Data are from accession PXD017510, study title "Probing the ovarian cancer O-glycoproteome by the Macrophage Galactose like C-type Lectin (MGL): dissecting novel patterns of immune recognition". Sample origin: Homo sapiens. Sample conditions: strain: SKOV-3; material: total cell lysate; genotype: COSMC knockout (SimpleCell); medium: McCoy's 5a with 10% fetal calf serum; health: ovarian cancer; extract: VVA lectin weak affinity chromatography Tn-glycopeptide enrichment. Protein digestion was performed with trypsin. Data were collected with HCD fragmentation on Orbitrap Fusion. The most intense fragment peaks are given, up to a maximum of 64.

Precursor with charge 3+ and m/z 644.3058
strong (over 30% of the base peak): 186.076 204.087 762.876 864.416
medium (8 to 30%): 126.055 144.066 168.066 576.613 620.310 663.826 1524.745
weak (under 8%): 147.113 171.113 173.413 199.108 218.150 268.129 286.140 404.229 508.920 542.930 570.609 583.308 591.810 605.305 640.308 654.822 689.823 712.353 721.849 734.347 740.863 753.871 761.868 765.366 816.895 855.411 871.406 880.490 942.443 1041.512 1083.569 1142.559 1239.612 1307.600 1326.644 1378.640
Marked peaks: 147.113 y1 +K; 218.150 y2 +A; 404.229 y3 +W; 605.305 y5 +SN; 734.347 y6 +E; 871.406 y7 +H; 942.443 y8 +A; 1041.512 y9 +V; 1142.559 y10 +T; 1239.612 y11 +P; 620.310 y11++; 765.366 y12++ +S[+203.0794]; 542.930 y13+++ +P
ID: T[+203.0794]PS[+203.0794]PTVAHESNWAK (tentative)